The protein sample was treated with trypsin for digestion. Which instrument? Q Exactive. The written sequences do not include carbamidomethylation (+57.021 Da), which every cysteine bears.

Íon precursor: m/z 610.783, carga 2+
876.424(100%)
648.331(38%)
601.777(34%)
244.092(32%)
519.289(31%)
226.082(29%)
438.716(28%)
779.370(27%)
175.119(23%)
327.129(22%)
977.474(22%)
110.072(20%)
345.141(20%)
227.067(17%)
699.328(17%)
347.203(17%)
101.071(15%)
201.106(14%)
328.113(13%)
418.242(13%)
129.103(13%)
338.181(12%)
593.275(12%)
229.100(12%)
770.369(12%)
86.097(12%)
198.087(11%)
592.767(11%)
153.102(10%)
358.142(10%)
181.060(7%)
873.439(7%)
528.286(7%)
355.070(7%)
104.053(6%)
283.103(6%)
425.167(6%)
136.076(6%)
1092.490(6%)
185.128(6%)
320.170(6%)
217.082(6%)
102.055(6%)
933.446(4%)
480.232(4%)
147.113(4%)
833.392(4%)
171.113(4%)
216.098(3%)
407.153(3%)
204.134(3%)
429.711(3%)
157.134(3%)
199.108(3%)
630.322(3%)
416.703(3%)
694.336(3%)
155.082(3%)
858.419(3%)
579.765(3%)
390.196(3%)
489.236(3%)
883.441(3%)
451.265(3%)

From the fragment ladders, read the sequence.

Precursor m/z = 610.783, charge = 2+, neutral mass = 1219.551 Da.

Here is the y series, read from the C-terminus and starting from water plus a proton (19.018):
y1 175.119: +156.101 = R
y3 347.203: +172.084 = a gap consistent with A + T
y4 418.242: +71.039 = A
y5 519.289: +101.047 = T
y6 648.331: +129.042 = E
y7 779.370: +131.039 = M
y8 876.424: +97.054 = P
y9 977.474: +101.050 = T
y10 1092.490: +115.016 = D
Step from the final y ion to the whole peptide (MH+): 128.07 = Q

Starting from a proton (1.007), the b series reads from the N-terminus:
b2 244.092: +243.085 = a gap consistent with D + Q, or E + N, or G + W
b3 345.141: +101.049 = T

So far the sequence reads QDTPMETA[172.084]R, with masses in place of the unread parts.

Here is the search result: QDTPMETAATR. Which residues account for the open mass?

AT accounts for the 172.084 gap (calc. 172.085).
Peptide mass: 1219.550 Da (calculated).

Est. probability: 99%
Ions assigned: 101.071 = a(1), 102.055 = imm E, 104.053 = imm M, 171.113 = int TP-CO, 175.119 = y(1), 199.108 = int TP, 201.106 = int PM-CO, 216.098 = a(2), 217.082 = int DT, 226.082 = b(2)-H2O, 227.067 = b(2)-NH3, 229.100 = int PM, 244.092 = b(2), 327.129 = b(3)-H2O, 328.113 = b(3)-NH3, 345.141 = b(3), 347.203 = y(3), 358.142 = int PME, 418.242 = y(4), 425.167 = b(4)-NH3, 429.711 = y(8)-H2O^2, 438.716 = y(8)^2, 480.232 = y(9)-H2O^2, 489.236 = y(9)^2, 519.289 = y(5), 601.777 = parent-H2O^2, 630.322 = y(6)-H2O, 648.331 = y(6), 779.370 = y(7), 858.419 = y(8)-H2O, 876.424 = y(8), 977.474 = y(9), 1092.490 = y(10)
Probably mixed in: VTHIAPPDADGK (2+, m/z 610.82): 147.113 = y(1), 204.134 = y(2), 338.181 = b(3), 390.196 = y(4), 451.265 = b(4), 699.328 = y(7), 770.369 = y(8)